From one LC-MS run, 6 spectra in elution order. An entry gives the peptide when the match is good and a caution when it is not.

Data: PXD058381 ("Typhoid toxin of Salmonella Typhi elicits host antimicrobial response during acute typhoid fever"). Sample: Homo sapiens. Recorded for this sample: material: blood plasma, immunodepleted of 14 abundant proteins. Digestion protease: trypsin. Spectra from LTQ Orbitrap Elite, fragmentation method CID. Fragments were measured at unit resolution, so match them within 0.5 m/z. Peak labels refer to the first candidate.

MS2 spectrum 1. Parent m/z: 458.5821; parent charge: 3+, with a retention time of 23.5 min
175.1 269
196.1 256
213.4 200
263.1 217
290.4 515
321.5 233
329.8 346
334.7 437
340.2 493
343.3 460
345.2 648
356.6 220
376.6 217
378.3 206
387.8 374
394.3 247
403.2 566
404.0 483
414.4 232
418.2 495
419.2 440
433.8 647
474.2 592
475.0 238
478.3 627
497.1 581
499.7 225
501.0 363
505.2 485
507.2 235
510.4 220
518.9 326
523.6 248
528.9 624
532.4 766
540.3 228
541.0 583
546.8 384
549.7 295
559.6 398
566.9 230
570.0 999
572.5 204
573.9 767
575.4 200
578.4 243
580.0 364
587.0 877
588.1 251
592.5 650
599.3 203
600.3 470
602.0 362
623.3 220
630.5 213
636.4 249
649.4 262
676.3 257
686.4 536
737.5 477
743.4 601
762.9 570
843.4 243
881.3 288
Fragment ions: y1 = 175.1, b7++ = 356.6, b8++ = 414.4, y3 = 418.2, b6 = 599.3, b11++ = 600.3
Call: LAMALVLDEKDR
Conf.: 40%
Precursor neutral mass: 1372.724 Da

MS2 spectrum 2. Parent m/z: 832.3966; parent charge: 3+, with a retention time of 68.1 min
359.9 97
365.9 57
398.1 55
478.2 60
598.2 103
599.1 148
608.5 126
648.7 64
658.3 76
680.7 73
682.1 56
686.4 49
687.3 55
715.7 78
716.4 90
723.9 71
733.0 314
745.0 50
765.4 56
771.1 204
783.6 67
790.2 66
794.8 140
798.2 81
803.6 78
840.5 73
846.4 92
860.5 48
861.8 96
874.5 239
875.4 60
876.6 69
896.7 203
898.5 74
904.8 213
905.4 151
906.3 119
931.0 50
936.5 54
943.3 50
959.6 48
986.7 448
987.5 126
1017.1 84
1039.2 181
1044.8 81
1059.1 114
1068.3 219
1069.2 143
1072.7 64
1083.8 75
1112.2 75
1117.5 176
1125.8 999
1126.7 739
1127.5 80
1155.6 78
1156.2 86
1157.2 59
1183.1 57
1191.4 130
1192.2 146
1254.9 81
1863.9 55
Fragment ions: b5 = 686.4, y13-H2O++ = 723.9, y13++ = 733.0, y14++ = 790.2, y15++ = 840.5, y8 = 874.5, y8 isotope = 875.4, b7-H2O = 898.5, y16++ = 904.8, y17++ = 986.7, y18++ = 1068.3, y10-NH3 = 1072.7, b9 = 1117.5, y19++ = 1125.8, y20++ = 1191.4
Call: IMDYYETNSQC[+57.0215]SKPGIVFITK selected as M+1
Conf.: 85%
Molecular formula: C111H172N26O35S2; Protein's organism: Homo sapiens; Precursor neutral mass: 2494.168 Da (M+1 peak)

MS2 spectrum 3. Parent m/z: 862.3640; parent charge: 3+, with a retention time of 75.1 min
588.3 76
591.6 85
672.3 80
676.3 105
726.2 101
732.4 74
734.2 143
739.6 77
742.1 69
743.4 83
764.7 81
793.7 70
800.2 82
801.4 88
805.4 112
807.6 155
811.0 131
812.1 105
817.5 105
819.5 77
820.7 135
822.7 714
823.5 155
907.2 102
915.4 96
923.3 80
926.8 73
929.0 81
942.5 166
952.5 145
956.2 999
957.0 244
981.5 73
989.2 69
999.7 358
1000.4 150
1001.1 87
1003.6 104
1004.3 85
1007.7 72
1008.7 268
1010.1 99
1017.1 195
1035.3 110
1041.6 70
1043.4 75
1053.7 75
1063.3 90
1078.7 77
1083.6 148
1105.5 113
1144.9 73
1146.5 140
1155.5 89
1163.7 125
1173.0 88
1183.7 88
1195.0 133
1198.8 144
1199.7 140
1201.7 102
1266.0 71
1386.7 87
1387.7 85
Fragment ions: b7 = 588.3, b14-H2O++ = 591.6, y6 = 726.2, b18++ = 817.5, y15++ = 822.7, b11 = 942.5, y8 = 952.5, y18++ = 956.2, b12-H2O = 981.5, y19++ or b12 = 999.7, y20++ = 1035.3, y9 = 1083.6, y12 = 1386.7
Call: GISTSAASPAVGTVGMDMD[-18.0106]EDDDFSK
Conf.: 15%
Could also be: GISTSAASPAVGTVGMDMDEDDD[-18.0106]FSK, 5%; GISTSAASPAVGTVGMDMDED[-18.0106]DDFSK, 5%; GISTSAASPAVGTVGMDMDEDD[-18.0106]DFSK, 5%
Positional isomers that this scan does not fully resolve.
Precursor neutral mass: 2584.070 Da

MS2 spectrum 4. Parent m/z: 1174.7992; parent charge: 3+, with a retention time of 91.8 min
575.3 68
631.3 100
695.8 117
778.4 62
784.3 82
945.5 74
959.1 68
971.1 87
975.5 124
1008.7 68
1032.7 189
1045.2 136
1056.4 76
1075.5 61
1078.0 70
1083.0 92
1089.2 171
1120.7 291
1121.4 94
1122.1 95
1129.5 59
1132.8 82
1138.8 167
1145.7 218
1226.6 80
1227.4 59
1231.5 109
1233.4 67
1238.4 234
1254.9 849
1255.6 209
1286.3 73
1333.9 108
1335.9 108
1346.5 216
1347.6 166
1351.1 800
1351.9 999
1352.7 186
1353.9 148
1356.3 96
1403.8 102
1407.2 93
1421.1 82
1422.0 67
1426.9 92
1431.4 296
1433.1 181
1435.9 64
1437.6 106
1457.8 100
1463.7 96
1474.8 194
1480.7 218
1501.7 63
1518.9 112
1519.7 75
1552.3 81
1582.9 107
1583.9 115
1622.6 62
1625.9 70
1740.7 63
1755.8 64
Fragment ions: b5 = 575.3, y11++ = 631.3, y12++ = 695.8, y7 = 784.3, y18++ = 1032.7, y9-NH3 = 1056.4, y19++ = 1089.2, y20++ = 1145.7, b11 = 1233.4, y22++ = 1238.4, b12 = 1346.5, b12 isotope = 1347.6, y24++ = 1351.1, y25++ = 1431.4, y26++ = 1474.8
Call: C[+39.9949]VDGC[+57.0215]SC[+57.0215]PEGQLLDEGLC[+57.0215]VESTEC[+57.0215]PC[+57.0215]VHSGK
Conf.: 35%
Precursor neutral mass: 3521.376 Da

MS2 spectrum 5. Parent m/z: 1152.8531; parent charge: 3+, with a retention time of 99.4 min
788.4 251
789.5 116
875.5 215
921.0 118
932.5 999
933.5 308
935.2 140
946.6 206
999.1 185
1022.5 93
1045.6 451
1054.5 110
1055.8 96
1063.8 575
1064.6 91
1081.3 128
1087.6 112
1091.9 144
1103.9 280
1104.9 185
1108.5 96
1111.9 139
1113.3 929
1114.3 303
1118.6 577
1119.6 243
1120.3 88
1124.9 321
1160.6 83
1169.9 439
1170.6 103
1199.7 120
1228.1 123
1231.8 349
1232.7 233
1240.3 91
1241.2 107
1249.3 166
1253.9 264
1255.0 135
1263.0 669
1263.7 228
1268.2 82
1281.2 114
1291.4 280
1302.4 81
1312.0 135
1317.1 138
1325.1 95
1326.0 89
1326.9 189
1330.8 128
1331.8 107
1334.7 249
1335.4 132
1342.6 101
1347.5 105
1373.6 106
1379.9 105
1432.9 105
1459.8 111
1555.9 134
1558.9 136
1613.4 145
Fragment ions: y8 = 788.4, y8 isotope = 789.5, y9 = 875.5, y10 = 932.5, y10 isotope = 933.5, b8 or b26+++ = 946.6, b9 = 1045.6, b19++ = 1063.8, b20++ = 1113.3, y11 = 1118.6, y11 isotope = 1119.6, y12 = 1231.8, y12 isotope = 1232.7, b22++ = 1263.0, y13 = 1330.8, y13 isotope = 1331.8, y14 = 1459.8, b29++ = 1555.9, b30++ = 1613.4
Call: DTDRFSSHVGGTLGQ[+0.9840]FYQEVLWGSPAASDDGR
Conf.: 35%
Could also be: DTDRFSSHVGGTLGQFYQ[+0.9840]EVLWGSPAASDDGR, 30%; DTDRFSSHVGGTLGQFYQEVLWGSPAASDDGR selected as M+1, 15%
Protein's organism: Homo sapiens; Precursor neutral mass: 3455.537 Da

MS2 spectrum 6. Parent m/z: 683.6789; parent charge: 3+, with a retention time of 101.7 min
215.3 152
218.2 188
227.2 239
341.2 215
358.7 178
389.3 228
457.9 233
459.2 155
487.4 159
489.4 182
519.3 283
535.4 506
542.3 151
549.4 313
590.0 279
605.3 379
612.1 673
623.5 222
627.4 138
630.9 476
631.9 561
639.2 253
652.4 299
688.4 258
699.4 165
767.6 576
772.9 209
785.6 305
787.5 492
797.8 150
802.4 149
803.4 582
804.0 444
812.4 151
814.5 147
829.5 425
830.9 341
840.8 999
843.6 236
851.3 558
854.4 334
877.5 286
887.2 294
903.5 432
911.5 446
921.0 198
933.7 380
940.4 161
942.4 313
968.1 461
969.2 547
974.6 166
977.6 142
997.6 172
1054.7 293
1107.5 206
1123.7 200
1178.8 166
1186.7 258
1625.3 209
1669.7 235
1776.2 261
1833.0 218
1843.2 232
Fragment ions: a2 = 215.3, y2-NH3 = 227.2, y3-NH3 = 341.2, a6 = 688.4, b6-NH3 = 699.4, y14++ = 797.8, b14++ = 802.4, b7-NH3 = 814.5, y9 = 942.4, y17++ = 968.1
Call: LEVLNFDFQANAQLSNPK selected as M+1
Conf.: 65%
Could also be: LEVLNFDFQ[+0.9840]ANAQLSNPK, 5%
Deamidation and a 13C precursor both add about 1 Da.
Precursor neutral mass: 2048.015 Da (M+1 peak)